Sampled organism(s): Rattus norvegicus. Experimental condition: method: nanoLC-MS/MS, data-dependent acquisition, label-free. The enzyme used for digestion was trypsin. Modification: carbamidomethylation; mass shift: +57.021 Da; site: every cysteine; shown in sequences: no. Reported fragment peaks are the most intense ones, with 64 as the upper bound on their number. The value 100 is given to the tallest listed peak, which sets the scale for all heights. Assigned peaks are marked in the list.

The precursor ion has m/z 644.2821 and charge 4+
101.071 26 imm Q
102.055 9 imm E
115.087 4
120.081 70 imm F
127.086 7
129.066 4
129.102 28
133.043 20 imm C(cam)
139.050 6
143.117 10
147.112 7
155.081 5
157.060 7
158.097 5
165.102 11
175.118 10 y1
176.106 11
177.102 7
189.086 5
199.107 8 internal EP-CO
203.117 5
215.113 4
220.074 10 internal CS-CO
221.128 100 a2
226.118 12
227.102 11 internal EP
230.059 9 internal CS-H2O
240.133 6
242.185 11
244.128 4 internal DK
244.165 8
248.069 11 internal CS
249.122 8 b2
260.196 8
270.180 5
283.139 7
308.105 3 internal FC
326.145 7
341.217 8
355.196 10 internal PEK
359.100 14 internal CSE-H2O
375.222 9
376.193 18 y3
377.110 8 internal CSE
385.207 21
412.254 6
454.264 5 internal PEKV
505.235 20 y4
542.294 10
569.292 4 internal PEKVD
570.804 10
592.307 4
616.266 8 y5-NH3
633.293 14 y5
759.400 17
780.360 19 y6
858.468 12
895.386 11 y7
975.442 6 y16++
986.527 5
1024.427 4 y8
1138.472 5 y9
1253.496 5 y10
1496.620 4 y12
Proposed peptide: TFCSEPEKVDKDNEDFQESNR
ID confidence: firm
Mods: only the fixed ones; Calculated mass: 2573.0976 Da; Precursor error: +0.6 ppm; Cleavages seen: 12 of 20; Protein: Ceruloplasmin (Cp, P13635); Protein positions: 237-257; Measured neutral mass: 2573.099 Da